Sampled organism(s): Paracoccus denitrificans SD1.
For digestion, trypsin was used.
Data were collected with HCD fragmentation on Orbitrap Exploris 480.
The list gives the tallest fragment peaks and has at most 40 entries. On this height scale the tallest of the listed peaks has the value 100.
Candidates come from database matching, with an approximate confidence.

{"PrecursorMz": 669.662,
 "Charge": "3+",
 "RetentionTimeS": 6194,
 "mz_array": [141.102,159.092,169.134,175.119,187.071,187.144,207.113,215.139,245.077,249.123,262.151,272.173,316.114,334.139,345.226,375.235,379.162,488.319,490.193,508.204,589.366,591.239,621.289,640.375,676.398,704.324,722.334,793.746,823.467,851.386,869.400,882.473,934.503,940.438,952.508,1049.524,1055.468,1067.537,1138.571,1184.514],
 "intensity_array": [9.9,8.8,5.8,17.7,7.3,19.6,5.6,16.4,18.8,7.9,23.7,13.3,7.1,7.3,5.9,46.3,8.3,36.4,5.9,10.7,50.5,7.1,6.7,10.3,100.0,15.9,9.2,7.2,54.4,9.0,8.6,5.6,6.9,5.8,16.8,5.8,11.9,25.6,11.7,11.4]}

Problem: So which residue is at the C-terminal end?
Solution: Arginine [R].

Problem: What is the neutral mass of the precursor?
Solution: Taking the proton mass 1.00728 off the m/z and then multiplying by 3 gives 2005.964 Da.

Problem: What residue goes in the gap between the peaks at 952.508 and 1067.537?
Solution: Spacing 115.029 -> aspartate (D), residue mass 115.027.

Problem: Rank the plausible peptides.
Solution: ITGGYETFADEFSTILSR, probability 99%

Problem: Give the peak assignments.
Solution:
- y_1, 175.119
- y_2, 262.151
- y_3, 375.235
- y_4, 488.319
- y_5, 589.366
- y_6, 676.398
- y_7, 823.467
- y_8, 952.508
- y_9, 1067.537
- y_10, 1138.571
- b_2, 215.139
- b_6, 621.289
- b_7, 722.334
- b_8, 869.400
- b_9, 940.438
- b_10, 1055.468
- b_11, 1184.514
- y_8-18, 934.503
- y_9-18, 1049.524
- b_7-18, 704.324
- b_8-18, 851.386
- a_2, 187.144
- int AD, 187.071
- int DE, 245.077
- int TF, 249.123
- int ADE, 316.114
- int FAD, 334.139
- int TGGY, 379.162

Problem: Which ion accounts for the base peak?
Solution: For m/z 676.398, the assignment is y_6: the last 6 residues (STILSR), charge 1+.